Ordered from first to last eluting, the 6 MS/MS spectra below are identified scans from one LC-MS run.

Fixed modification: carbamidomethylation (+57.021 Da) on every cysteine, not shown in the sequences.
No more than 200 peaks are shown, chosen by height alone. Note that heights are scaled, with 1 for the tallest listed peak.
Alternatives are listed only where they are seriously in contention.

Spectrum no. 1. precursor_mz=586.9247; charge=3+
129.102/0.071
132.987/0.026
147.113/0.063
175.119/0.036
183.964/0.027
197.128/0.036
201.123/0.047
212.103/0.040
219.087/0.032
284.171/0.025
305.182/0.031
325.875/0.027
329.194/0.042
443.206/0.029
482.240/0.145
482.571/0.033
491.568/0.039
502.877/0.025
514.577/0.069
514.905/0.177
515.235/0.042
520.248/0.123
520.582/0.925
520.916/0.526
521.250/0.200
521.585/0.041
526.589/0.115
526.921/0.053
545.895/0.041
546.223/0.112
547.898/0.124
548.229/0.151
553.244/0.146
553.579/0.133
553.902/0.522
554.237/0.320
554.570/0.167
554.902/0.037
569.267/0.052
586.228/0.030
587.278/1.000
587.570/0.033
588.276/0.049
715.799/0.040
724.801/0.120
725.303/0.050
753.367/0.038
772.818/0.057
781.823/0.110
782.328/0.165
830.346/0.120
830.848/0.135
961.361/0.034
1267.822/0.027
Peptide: VPNTEKEDEDCHGTK [high]
Assigned peaks: 553.902: y14+++, 554.237: y14+++ isotope, 554.570: y14+++ 2nd isotope, 782.328: y13++ isotope, 830.848: y14++ isotope, 830.346: y14++, 724.801: y12++, 781.823: y13++, 129.102: y1-H2O, 147.113: y1, 772.818: y13-H2O++, 725.303: y12++ isotope, 715.799: y12-H2O++, 554.902: y14+++ 3rd isotope, 197.128: b2, 961.361: y8, 305.182: y3

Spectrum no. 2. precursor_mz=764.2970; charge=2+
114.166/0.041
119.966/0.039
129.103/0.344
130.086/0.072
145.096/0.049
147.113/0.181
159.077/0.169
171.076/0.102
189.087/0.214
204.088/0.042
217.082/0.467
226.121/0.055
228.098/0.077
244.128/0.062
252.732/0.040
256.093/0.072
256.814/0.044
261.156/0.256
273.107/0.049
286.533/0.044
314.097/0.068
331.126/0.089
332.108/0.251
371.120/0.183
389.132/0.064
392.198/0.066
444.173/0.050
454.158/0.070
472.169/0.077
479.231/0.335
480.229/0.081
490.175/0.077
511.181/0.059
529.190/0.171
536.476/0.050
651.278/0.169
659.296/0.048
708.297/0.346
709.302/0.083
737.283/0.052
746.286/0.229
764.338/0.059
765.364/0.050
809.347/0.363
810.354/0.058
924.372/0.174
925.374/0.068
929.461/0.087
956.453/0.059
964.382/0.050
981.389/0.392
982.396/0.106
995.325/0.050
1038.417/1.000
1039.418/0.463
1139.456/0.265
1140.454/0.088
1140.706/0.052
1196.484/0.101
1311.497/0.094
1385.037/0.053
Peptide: TDDGTGGDTGGDSMNK [very high]
Assigned peaks: 1038.417: y11, 217.082: b2, 1039.418: y11 isotope, 981.389: y10, 809.347: y8, 708.297: y7, 129.103: y1-H2O, 479.231: y4, 1139.456: y12, 261.156: y2, 332.108: b3, 189.087: a2, 371.120: b4-H2O, 147.113: y1, 924.372: y9, 529.190: b6-H2O, 651.278: y6, 159.077: internal GT, 982.396: y10 isotope, 1196.484: y13, 1311.497: y14, 331.126: internal DGTG, 1140.454: y12 isotope, 709.302: y7 isotope, 472.169: b5-H2O, 490.175: b5, 130.086: y1-NH3, 925.374: y9 isotope, 314.097: b3-H2O, 392.198: y3, 389.132: b4, 244.128: y2-NH3, 810.354: y8 isotope

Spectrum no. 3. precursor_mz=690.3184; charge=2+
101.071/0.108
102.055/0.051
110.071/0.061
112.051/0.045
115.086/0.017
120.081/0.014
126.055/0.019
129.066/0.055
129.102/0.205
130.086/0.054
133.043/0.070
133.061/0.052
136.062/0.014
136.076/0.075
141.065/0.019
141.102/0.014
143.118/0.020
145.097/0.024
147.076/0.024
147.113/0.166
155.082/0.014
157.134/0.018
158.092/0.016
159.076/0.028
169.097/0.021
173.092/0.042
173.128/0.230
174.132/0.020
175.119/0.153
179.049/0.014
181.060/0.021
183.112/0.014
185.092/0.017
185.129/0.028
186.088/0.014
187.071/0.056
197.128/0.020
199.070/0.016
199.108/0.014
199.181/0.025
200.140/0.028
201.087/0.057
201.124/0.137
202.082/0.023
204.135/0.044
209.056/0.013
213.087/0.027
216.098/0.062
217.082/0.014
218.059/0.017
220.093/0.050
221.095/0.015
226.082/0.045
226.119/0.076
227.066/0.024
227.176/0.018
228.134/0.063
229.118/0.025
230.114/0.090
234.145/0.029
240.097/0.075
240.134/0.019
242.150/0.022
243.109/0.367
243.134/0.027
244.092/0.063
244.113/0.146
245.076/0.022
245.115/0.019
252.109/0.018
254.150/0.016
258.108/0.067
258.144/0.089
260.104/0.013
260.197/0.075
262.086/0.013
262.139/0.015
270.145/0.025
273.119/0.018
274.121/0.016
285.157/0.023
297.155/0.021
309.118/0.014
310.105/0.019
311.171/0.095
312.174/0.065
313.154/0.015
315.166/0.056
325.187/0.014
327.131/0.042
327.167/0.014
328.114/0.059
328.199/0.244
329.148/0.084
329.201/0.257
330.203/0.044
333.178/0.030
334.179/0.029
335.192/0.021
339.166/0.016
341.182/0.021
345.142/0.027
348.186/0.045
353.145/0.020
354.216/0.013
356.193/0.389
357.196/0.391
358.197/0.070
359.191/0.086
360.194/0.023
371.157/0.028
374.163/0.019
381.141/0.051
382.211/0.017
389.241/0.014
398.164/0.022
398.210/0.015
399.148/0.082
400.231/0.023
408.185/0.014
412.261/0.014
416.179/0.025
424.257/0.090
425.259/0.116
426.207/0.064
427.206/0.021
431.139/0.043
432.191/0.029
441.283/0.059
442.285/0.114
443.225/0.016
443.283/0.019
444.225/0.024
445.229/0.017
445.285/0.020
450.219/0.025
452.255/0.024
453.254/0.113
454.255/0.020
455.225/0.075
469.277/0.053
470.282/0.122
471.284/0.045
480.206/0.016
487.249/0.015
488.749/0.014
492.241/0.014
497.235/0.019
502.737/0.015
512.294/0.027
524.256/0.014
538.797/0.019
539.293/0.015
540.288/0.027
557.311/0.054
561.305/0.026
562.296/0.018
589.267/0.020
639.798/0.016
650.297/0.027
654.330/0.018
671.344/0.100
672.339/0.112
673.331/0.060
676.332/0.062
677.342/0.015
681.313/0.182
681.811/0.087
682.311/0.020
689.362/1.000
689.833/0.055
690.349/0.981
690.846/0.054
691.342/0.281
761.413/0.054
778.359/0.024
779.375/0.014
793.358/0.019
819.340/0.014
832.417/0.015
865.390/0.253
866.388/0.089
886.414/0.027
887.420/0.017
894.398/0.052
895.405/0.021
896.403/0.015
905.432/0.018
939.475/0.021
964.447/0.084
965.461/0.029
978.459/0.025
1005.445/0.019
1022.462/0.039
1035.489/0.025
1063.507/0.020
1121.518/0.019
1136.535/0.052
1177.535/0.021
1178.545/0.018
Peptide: QDTAVSQAEDSTK [very high]
Assigned peaks: 865.390: y8, 129.102: y1-H2O, 681.313: prec-H2O++, 147.113: y1, 101.071: a1, 866.388: y8 isotope, 681.811: prec-H2O++ isotope, 964.447: y9, 399.148: b4-NH3, 244.092: b2, 216.098: a2, 328.114: b3-NH3, 130.086: y1-NH3, 1136.535: y11, 102.055: immonium E, 226.082: b2-H2O, 327.131: b3-H2O, 345.142: b3, 650.297: y6, 416.179: b4, 450.219: y4, 1035.489: y10, 778.359: y7, 227.066: b2-NH3, 398.164: b4-H2O, 335.192: y3, 682.311: prec-H2O++ 2nd isotope, 497.235: b5-H2O

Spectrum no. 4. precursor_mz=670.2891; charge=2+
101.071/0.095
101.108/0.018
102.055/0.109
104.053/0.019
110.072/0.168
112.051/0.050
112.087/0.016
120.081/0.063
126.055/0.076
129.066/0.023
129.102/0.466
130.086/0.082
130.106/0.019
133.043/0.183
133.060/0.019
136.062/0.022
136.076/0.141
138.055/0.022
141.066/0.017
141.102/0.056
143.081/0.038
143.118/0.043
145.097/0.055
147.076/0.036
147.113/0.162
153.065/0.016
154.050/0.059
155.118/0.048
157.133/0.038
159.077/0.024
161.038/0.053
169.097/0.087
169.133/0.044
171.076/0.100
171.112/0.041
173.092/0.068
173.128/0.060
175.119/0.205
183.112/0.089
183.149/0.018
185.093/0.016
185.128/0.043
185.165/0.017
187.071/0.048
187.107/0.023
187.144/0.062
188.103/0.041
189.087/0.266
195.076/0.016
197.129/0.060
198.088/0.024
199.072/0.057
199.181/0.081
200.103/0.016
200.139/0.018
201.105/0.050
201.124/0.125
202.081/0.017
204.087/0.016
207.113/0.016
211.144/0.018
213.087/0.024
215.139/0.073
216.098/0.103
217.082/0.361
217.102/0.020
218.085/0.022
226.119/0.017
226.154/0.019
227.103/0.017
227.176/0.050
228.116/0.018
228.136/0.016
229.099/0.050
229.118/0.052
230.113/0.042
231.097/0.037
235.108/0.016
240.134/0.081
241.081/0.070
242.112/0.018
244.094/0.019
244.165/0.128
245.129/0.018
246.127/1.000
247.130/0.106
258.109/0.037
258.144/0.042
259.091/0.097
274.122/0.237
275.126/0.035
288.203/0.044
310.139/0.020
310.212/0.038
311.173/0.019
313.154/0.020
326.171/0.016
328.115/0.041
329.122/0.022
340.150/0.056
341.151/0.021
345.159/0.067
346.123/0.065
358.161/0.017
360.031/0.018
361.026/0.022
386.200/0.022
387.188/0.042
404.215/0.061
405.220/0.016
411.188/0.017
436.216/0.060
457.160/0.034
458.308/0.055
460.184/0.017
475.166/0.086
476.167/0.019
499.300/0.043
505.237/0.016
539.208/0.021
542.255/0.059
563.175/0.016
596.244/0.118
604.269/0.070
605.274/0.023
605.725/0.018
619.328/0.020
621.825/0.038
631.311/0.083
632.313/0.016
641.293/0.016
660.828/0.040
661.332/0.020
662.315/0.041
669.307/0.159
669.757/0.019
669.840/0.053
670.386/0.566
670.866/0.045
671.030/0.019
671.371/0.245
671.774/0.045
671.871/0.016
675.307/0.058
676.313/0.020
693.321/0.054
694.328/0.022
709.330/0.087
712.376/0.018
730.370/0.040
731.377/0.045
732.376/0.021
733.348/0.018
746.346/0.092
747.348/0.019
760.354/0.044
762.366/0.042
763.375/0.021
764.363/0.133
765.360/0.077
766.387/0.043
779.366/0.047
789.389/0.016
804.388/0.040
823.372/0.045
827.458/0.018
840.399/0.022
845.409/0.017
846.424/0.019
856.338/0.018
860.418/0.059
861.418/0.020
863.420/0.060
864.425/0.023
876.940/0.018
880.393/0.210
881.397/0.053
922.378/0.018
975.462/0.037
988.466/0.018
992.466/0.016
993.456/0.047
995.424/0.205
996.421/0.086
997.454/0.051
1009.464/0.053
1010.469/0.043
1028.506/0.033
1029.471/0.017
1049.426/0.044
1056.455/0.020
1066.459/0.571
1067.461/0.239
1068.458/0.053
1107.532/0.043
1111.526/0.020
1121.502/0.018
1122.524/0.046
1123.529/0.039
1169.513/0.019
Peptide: CIADGNLCSSSR [very high]
Assigned peaks: 246.127: a2, 1066.459: y10, 1067.461: y10 isotope, 274.122: b2, 880.393: y8, 175.119: y1, 995.424: y9, 133.043: a1, 596.244: y5, 247.130: a2 isotope, 709.330: y6, 996.421: y9 isotope, 345.159: b3, 436.216: y4, 1068.458: y10 2nd isotope, 881.397: y8 isotope, 823.372: y7, 1049.426: y10-NH3, 275.126: b2 isotope, 244.094: internal ADG, 460.184: b4, 112.087: immonium R-NH3

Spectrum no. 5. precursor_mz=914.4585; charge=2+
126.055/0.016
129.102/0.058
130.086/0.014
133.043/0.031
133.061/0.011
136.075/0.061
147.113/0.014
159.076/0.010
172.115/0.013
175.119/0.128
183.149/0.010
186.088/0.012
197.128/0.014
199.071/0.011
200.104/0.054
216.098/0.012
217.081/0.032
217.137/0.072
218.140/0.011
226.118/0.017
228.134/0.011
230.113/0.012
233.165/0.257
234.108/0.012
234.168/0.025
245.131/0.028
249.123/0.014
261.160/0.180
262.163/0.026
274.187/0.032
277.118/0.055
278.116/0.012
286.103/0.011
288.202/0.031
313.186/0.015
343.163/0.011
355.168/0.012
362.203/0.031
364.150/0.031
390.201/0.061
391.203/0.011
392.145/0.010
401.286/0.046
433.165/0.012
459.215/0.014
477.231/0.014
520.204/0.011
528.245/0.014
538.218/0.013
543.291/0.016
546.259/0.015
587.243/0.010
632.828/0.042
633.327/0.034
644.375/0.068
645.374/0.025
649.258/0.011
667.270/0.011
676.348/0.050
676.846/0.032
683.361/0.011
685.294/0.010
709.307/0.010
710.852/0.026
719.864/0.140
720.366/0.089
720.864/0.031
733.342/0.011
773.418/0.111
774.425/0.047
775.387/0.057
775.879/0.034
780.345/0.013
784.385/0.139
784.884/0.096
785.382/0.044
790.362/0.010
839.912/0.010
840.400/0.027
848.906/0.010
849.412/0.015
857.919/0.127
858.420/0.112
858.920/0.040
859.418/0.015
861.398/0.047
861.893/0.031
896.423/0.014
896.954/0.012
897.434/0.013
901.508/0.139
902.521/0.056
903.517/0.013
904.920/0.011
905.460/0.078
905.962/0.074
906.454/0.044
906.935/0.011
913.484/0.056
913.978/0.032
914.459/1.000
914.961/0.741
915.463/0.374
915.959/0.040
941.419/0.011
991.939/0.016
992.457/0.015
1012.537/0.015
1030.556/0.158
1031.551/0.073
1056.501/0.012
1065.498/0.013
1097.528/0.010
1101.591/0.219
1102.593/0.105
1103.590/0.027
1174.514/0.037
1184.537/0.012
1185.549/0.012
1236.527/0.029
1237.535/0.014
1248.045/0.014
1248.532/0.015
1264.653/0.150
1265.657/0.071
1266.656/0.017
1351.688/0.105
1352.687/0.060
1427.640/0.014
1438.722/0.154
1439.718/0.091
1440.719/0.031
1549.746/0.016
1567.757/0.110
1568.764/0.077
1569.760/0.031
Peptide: IFESSYAEKENELLR [very high]
Assigned peaks: 914.459: prec++, 914.961: prec++ isotope, 915.463: prec++ 2nd isotope, 233.165: a2, 1101.591: y9, 261.160: b2, 1030.556: y8, 1438.722: y12, 1264.653: y10, 719.864: y12++, 901.508: y7, 784.385: y13++, 175.119: y1, 857.919: y14++, 858.420: y14++ isotope, 773.418: y6, 1567.757: y13, 1102.593: y9 isotope, 1351.688: y11, 784.884: y13++ isotope, 1439.718: y12 isotope, 720.366: y12++ isotope, 905.460: prec-H2O++, 1568.764: y13 isotope, 905.962: prec-H2O++ isotope, 1031.551: y8 isotope, 1265.657: y10 isotope, 644.375: y5, 136.075: immonium Y, 390.201: b3, 1352.687: y11 isotope, 775.387: y13-H2O++, 277.118: internal FE, 676.348: y11++, 774.425: y6 isotope, 401.286: y3, 785.382: y13++ 2nd isotope, 632.828: y10++, 858.920: y14++ 2nd isotope, 915.959: prec++ 3rd isotope, 775.879: y13-NH3++, 633.327: y10++ isotope, 676.846: y11++ isotope, 217.081: internal ES, 1440.719: y12 2nd isotope, 364.150: internal FES, 1569.760: y13 2nd isotope, 288.202: y2, 720.864: y12++ 2nd isotope, 362.203: a3, 1103.590: y9 2nd isotope, 262.163: b2 isotope, 710.852: y12-H2O++, 234.168: a2 isotope, 645.374: y5 isotope, 1266.656: y10 2nd isotope, 1549.746: y13-H2O, 849.412: y14-NH3++, 859.418: y14++ 3rd isotope, 1012.537: y8-H2O, 546.259: b5-H2O, 249.123: internal FE-CO, 1427.640: b12, 477.231: b4, 780.345: b7-H2O, 1185.549: b10 isotope, 1184.537: b10, 391.203: b3 isotope, 199.071: internal ES-H2O, 848.906: y14-H2O++

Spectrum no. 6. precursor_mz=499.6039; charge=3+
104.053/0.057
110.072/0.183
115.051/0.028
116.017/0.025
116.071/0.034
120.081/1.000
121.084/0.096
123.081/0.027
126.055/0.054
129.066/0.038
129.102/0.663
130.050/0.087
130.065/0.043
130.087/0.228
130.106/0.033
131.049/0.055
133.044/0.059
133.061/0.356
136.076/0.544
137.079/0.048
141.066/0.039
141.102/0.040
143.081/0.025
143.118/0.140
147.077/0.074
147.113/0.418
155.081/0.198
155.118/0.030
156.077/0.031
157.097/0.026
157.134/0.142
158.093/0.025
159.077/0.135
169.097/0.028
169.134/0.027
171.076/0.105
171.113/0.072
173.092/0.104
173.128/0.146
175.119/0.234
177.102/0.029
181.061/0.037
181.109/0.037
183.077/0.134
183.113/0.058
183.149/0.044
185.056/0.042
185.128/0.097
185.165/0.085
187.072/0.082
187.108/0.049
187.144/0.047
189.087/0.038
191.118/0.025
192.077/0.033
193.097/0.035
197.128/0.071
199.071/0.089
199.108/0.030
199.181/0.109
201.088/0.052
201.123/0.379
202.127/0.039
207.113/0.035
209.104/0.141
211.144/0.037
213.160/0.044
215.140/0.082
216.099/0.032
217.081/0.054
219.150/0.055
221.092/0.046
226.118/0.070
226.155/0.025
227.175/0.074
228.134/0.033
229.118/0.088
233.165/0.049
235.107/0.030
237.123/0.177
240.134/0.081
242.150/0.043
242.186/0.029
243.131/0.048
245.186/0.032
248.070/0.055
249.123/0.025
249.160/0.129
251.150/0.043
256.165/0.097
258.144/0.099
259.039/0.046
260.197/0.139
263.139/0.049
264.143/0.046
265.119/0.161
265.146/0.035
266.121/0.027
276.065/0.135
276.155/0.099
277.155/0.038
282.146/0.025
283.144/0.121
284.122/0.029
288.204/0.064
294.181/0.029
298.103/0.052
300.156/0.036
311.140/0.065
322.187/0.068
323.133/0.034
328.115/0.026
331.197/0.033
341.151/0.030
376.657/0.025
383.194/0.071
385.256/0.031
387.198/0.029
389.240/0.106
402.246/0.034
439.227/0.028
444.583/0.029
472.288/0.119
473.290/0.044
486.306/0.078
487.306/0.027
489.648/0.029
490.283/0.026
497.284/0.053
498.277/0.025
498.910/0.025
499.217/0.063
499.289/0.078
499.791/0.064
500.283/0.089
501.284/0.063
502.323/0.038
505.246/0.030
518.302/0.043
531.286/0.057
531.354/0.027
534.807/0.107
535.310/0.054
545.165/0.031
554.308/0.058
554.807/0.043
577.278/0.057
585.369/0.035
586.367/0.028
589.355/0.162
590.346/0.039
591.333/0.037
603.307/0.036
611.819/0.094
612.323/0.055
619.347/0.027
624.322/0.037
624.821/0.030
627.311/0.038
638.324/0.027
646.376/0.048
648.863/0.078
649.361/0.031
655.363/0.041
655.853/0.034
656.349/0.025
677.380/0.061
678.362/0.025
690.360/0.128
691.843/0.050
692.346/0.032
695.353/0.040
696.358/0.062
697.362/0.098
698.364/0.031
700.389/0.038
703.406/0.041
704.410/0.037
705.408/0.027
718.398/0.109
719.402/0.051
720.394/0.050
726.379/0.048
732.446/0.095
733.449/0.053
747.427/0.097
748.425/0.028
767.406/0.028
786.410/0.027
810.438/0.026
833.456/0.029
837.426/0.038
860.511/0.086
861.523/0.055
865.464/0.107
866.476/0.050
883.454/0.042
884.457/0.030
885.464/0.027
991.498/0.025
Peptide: EADIAHLTDATVLK [very high]
Assigned peaks: 129.102: y1-H2O, 147.113: y1, 130.087: y1-NH3, 110.072: immonium H, 260.197: y2, 183.077: b2-H2O, 534.807: y10++, 173.092: a2, 747.427: y7, 860.511: y8, 648.863: y12++, 535.310: y10++ isotope, 298.103: b3-H2O, 201.088: b2, 646.376: y6, 649.361: y12++ isotope, 242.186: y2-H2O, 748.425: y7 isotope, 531.354: y5, 490.283: y9-H2O++
Likely also present: DCDNKFESLLEK, charge 3, m/z 499.90; its peaks: 276.065: b2, 276.155: y2, 389.240: y3, 502.323: y4, 589.355: y5, 718.398: y6, 865.464: y7

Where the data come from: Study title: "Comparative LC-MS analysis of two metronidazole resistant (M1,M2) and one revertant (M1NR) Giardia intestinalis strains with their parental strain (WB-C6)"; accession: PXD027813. The sample under study is from Giardia lamblia ATCC 50803. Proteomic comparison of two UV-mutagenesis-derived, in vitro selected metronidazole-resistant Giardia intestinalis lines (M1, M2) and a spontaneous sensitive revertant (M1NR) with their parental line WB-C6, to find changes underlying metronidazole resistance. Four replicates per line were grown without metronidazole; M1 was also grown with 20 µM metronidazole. Recorded for this sample: material: trophozoite cells; medium: TYI-S-33; strain: WB-C6; genotype: parental, metronidazole sensitive. Proteins were proteolysed with trypsin. Note that the data were acquired on Q Exactive Plus with HCD fragmentation.